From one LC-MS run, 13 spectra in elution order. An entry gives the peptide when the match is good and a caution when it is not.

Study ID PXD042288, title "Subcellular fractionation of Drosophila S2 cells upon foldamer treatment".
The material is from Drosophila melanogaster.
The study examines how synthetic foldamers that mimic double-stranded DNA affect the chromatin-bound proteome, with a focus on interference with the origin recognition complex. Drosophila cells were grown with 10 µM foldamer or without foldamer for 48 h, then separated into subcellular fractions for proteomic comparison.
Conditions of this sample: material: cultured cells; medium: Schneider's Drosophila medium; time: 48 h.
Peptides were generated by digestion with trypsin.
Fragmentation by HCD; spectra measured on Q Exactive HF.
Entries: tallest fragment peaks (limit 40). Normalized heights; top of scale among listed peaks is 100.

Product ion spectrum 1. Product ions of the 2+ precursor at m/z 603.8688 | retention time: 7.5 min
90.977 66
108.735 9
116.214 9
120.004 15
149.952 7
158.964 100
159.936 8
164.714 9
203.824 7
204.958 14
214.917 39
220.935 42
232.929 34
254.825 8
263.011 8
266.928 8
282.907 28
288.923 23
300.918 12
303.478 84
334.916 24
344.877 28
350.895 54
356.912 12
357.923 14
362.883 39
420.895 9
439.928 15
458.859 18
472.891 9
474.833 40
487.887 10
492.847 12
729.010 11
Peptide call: none found

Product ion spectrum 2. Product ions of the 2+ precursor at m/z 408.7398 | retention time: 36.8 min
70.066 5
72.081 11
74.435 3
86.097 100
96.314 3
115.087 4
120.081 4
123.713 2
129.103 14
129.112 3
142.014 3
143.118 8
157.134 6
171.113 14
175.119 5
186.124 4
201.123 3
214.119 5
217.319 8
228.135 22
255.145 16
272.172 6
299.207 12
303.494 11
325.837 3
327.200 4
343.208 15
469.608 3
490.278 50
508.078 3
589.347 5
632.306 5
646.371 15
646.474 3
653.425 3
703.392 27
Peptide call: LGGVFAPR [probable, 90%]
Annotation:
175.119,y(1)
272.172,y(2)
343.208,y(3)
490.278,y(4)
589.347,y(5)
646.371,y(6)
703.392,y(7)
171.113,b(2)
228.135,b(3)
327.200,b(4)
255.145,y(2)-NH3
143.118,a(2)
299.207,a(4)
214.119,GGV internal
70.066,P immonium
72.081,V immonium
86.097,L/I immonium
120.081,F immonium

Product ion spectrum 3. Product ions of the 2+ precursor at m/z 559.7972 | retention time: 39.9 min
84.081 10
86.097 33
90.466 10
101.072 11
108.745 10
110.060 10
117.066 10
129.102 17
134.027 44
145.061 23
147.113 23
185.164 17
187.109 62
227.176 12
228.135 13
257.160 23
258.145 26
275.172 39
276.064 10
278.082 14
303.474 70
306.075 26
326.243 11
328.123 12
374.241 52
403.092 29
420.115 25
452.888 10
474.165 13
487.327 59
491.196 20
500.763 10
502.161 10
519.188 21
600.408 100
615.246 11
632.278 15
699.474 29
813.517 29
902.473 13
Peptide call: SGC[+58.0055]NVLLVQK [probable, 90%]
Annotation:
147.113,y(1)
275.172,y(2)
374.241,y(3)
487.327,y(4)
600.408,y(5)
699.474,y(6)
813.517,y(7)
145.061,b(2)
306.075,b(3)
420.115,b(4)
519.188,b(5)
632.278,b(6)
129.102,y(1)-H2O
257.160,y(2)-H2O
258.145,y(2)-NH3
403.092,b(4)-NH3
502.161,b(5)-NH3
615.246,b(6)-NH3
117.066,a(2)
278.082,a(3)
227.176,LL internal
228.135,VQ internal
276.064,C[+58.0055]N internal
326.243,VLL internal
84.081,K-NH3 immonium
86.097,L/I immonium
101.072,Q immonium

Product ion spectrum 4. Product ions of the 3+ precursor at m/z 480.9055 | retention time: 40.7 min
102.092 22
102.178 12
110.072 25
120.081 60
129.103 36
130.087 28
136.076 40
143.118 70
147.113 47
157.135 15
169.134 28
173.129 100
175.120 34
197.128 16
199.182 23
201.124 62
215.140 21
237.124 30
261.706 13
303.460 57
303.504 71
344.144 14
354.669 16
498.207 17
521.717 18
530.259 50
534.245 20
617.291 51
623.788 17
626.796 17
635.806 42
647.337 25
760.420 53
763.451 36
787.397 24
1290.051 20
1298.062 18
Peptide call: not identified

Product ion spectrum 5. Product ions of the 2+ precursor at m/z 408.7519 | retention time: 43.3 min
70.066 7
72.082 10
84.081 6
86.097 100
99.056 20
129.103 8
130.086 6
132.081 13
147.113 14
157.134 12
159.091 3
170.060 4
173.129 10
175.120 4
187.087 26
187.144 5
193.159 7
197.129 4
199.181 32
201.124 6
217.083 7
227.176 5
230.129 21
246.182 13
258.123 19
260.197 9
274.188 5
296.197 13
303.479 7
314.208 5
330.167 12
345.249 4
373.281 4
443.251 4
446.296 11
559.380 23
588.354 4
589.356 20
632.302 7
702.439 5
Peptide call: AWITVVK [probable, 90%]
Annotation:
147.113,y(1)
246.182,y(2)
345.249,y(3)
446.296,y(4)
559.380,y(5)
258.123,b(2)
129.103,y(1)-H2O
130.086,y(1)-NH3
230.129,a(2)
173.129,TV-CO internal
201.124,TV internal
296.197,ITV-H2O internal
314.208,ITV internal
72.082,V immonium
84.081,K-NH3 immonium
86.097,L/I immonium
159.091,W immonium

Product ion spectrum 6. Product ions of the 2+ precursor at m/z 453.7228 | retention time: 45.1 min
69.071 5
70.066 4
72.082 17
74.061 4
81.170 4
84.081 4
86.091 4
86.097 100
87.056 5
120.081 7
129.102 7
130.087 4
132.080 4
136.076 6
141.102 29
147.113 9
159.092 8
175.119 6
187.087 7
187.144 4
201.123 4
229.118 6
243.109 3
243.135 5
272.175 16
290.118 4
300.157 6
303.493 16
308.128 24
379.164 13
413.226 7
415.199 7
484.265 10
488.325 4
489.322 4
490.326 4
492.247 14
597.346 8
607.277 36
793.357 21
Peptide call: IWDLAC[+58.0055]K [probable, 90%]
Annotation:
147.113,y(1)
308.128,y(2)
379.164,y(3)
492.247,y(4)
607.277,y(5)
793.357,y(6)
415.199,b(3)
129.102,y(1)-H2O
130.087,y(1)-NH3
290.118,y(2)-H2O
272.175,a(2)
201.123,DL-CO internal
229.118,DL internal
300.157,DLA internal
84.081,K-NH3 immonium
86.097,L/I immonium
159.092,W immonium

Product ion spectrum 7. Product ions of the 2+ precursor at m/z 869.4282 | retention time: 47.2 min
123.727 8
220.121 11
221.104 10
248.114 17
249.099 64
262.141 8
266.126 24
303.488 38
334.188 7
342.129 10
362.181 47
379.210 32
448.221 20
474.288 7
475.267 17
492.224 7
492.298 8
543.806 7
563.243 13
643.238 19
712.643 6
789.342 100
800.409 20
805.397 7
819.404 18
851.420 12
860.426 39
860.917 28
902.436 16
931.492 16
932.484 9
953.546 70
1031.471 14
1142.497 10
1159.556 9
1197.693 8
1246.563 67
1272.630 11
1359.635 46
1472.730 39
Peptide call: QHLLSQELPEDWDK [secure, 99%]
Annotation:
262.141,y(2)
448.221,y(3)
563.243,y(4)
789.342,y(6)
902.436,y(7)
1031.471,y(8)
1246.563,y(10)
1359.635,y(11)
1472.730,y(12)
805.397,y(13)^2+
266.126,b(2)
379.210,b(3)
492.298,b(4)
475.267,b(8)^2+
1142.497,y(9)-NH3
248.114,b(2)-H2O
249.099,b(2)-NH3
362.181,b(3)-NH3
474.288,b(4)-H2O
819.404,b(7)-NH3
931.492,b(8)-H2O
932.484,b(8)-NH3
1272.630,b(11)-H2O
860.426,precursor-H2O^2+
860.917,precursor-NH3^2+
342.129,PED internal
643.238,PEDWD internal

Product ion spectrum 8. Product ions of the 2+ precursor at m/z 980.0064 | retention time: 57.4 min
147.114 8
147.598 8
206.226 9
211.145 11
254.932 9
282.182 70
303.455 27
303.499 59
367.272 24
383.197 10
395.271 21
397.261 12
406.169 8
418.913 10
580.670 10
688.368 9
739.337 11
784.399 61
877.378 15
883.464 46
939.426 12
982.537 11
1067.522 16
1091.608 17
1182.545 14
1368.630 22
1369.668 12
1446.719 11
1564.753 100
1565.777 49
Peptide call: LPALPVDADTGAGESLTGFK [probable, 90%]
Annotation:
147.114,y(1)
1067.522,y(11)
1182.545,y(12)
1368.630,y(14)
1564.753,y(16)
211.145,b(2)
282.182,b(3)
395.271,b(4)
367.272,a(4)

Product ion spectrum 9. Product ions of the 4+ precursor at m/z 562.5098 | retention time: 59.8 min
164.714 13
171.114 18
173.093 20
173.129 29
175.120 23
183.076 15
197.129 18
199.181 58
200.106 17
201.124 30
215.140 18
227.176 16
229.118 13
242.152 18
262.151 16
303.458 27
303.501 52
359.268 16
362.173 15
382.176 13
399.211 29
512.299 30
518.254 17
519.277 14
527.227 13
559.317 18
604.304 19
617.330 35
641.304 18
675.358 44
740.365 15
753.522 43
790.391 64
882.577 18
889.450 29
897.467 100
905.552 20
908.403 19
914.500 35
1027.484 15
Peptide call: unassigned

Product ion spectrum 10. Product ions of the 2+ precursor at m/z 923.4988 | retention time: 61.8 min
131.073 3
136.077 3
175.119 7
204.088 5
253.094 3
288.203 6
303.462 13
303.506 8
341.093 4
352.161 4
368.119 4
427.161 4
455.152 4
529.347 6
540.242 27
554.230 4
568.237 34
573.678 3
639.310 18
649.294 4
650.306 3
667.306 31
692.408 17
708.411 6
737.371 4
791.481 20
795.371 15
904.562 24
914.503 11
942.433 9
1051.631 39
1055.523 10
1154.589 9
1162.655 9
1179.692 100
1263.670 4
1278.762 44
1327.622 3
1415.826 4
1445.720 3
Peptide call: LSDDHVQFLVYQILR [secure, 99%]
Annotation:
175.119,y(1)
288.203,y(2)
529.347,y(4)
692.408,y(5)
791.481,y(6)
904.562,y(7)
1051.631,y(8)
1179.692,y(9)
1278.762,y(10)
1415.826,y(11)
708.411,y(11)^2+
568.237,b(5)
667.306,b(6)
795.371,b(7)
942.433,b(8)
1055.523,b(9)
1154.589,b(10)
1445.720,b(12)
1162.655,y(9)-NH3
649.294,b(6)-H2O
540.242,a(5)
639.310,a(6)
914.503,precursor-H2O^2+
253.094,DH internal
352.161,DHV internal
368.119,DDH internal
455.152,SDDH internal
136.077,Y immonium

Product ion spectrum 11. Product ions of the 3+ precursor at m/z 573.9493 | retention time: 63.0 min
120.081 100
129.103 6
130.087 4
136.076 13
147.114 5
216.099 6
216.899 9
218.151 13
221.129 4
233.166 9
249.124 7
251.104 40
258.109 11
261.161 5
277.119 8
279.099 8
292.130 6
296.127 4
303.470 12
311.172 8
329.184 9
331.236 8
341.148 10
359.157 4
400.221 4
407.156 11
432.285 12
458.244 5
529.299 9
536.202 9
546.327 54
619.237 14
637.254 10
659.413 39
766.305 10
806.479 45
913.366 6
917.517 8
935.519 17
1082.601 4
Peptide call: unassigned

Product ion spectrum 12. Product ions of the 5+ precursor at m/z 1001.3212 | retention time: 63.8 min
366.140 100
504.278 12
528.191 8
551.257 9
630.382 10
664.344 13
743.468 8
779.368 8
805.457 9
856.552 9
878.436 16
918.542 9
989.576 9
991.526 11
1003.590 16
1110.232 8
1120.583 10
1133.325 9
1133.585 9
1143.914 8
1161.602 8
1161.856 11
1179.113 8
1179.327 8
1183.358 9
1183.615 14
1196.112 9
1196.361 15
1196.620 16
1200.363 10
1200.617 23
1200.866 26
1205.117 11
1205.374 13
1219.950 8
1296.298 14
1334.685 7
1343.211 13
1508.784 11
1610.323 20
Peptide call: none found

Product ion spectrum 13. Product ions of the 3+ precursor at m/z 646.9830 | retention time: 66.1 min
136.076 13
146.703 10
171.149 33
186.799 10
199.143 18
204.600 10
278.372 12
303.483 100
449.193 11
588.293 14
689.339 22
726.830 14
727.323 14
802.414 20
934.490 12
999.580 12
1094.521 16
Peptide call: not identified